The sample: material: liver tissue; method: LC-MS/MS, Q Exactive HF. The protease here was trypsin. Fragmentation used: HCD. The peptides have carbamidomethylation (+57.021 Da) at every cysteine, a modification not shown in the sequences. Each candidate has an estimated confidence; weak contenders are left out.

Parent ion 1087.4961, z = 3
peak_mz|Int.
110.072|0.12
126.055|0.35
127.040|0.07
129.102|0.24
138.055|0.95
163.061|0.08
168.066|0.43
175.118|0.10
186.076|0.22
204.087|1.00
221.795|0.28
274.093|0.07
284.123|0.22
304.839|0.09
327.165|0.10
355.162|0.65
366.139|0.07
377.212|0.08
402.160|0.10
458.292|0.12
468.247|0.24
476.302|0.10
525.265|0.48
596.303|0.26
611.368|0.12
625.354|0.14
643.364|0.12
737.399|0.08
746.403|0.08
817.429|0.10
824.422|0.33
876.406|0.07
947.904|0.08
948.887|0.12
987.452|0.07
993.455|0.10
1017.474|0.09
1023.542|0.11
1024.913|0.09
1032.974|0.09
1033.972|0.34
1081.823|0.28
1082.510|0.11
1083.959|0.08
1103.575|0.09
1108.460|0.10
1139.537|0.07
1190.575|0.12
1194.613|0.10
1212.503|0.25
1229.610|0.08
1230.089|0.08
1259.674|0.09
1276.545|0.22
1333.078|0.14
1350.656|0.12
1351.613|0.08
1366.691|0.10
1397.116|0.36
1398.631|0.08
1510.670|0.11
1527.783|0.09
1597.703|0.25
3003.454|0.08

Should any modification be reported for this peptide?
Yes, the peptide carries cyclisation to pyroglutamate on the N-terminus.

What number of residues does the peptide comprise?
Residue count: 30.

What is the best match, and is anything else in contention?
[Gln->pyro-Glu]-QTAALGALKEEVGDCHSCCSGTQAQLQTTR
Posterior probability: 99%

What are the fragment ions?
m/z 175.118: y1
m/z 377.212: y3
m/z 746.403: y6
m/z 1103.575: y10
m/z 1350.656: y12
m/z 1510.670: y13
m/z 1597.703: y14
m/z 947.904: y16++
m/z 1212.503: y21++
m/z 1276.545: y22++
m/z 1333.078: y23++
m/z 1397.116: y25++
m/z 284.123: b3
m/z 355.162: b4
m/z 468.247: b5
m/z 525.265: b6
m/z 596.303: b7
m/z 1194.613: b12
m/z 1366.691: b14
m/z 1024.913: y18-H2O++
m/z 327.165: a4
m/z 1081.823: prec-NH3+++
m/z 110.072: imm. H

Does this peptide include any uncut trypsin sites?
1 altogether: after K9.

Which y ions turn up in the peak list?
y1, y3, y6, y10, y12, y13, y14, y16, y21, y22, y23 and y25.

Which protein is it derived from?
C-type lectin domain family 4 member G (CLEC4G, Q6UXB4), residues 77 to 106.

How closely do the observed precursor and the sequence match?
Computed m/z 1087.4958, giving +0.3 ppm error.